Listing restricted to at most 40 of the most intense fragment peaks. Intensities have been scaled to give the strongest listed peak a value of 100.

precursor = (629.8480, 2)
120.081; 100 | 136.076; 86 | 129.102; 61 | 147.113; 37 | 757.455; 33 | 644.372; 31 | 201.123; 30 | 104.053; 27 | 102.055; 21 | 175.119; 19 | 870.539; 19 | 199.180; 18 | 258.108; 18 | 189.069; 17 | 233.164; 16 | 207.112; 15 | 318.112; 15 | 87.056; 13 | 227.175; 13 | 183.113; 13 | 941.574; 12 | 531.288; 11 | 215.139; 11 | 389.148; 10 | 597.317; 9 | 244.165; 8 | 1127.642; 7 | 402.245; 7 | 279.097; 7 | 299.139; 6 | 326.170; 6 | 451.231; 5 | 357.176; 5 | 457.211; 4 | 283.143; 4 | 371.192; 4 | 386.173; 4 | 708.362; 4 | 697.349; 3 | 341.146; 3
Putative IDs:
1) MGEALLLENLR (confidence 0.99)
Calculated mass: 1257.6751 Da
Cleavages seen: 9 of 10
Neutral mass: 1257.681 Da
Ion assignments: 87.056 is imm. N, 102.055 is imm. E, 104.053 is imm. M, 175.119 is y1, 189.069 is b2, 258.108 is internal GEA, 318.112 is b3, 357.176 is internal LEN, 371.192 is internal GEAL, 389.148 is b4, 402.245 is y3, 531.288 is y4, 644.372 is y5, 757.455 is y6, 870.539 is y7, 941.574 is y8, 1127.642 is y10

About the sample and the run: Digested with trypsin. MS/MS acquired on Q Exactive HF.